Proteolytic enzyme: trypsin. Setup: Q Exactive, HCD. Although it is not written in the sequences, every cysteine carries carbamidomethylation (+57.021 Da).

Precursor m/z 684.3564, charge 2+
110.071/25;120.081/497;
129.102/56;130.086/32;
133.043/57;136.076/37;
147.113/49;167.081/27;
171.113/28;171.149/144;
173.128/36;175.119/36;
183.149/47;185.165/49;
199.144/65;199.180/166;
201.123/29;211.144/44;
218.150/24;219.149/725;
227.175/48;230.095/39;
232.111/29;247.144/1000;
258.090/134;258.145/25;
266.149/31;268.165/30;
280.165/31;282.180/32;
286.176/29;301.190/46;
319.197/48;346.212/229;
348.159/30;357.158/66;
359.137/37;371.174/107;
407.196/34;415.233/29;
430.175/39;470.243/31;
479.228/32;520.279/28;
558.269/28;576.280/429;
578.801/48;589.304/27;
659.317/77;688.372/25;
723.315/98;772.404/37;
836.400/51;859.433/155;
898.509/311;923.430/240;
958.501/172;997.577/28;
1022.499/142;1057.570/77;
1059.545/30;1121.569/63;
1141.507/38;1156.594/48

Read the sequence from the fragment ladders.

The precursor ion at m/z 684.3564 carries charge 2+, so its neutral mass is 1366.698 Da.

y series (read from the C-terminus; start 19.018, water plus a proton):
y1 147.113: +128.095 = K
y2 218.150: +71.037 = A
y3 319.197: +101.047 = T
y4 479.228: +160.031 = C(+57.02)
y5 576.280: +97.052 = P
y6 723.315: +147.035 = M(+15.99)
y7 836.400: +113.085 = L/I
y8 923.430: +87.030 = S
y9 1022.499: +99.069 = V
y10 1121.569: +99.070 = V
MH+ exceeds the last y ion by 246.14, corresponding to maybe F + V; order not shown

The b ladder begins at 1.007 (a proton) and is read from the N-terminus:
b2 247.144: +246.137 = maybe F + V; order not shown
b3 346.212: +99.068 = V

These singly charged ions give only part of the sequence: [246.137 Da]VVSLM(ox)PCTAK. Leu and Ile weigh the same, so both are written L.

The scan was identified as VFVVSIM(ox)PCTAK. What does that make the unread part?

- VF: calculated 246.137, observed 246.137
Peptide mass: 1366.699 Da (calculated).

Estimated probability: 99%
Peaks accounted for: imm(F) at 120.08, y1-H2O+ at 129.10, y1-NH3+ at 130.09, imm(C(cam)) at 133.04, y1+ at 147.11, int(VV-CO) at 171.15, int(VV) at 199.14, y2-NH3+ at 201.12, y2+ at 218.15, a2+ at 219.15, int(PC-CO) at 230.10, b2+ at 247.14, int(PC) at 258.09, int(VVS-H2O) at 268.17, int(VVS) at 286.18, y3-H2O+ at 301.19, y3+ at 319.20, b3+ at 346.21, int(SIM(ox)) at 348.16, int(PCT) at 359.14, int(PCTA) at 430.18, y4+ at 479.23, y5-H2O+ at 558.27, y5+ at 576.28, y6-CH4SO+ at 659.32, y6+ at 723.32, y7-CH4SO+ at 772.40, y7+ at 836.40, y8-CH4SO+ at 859.43, y8+ at 923.43, y9-CH4SO+ at 958.50, y9+ at 1022.50, y10-CH4SO+ at 1057.57, y10+ at 1121.57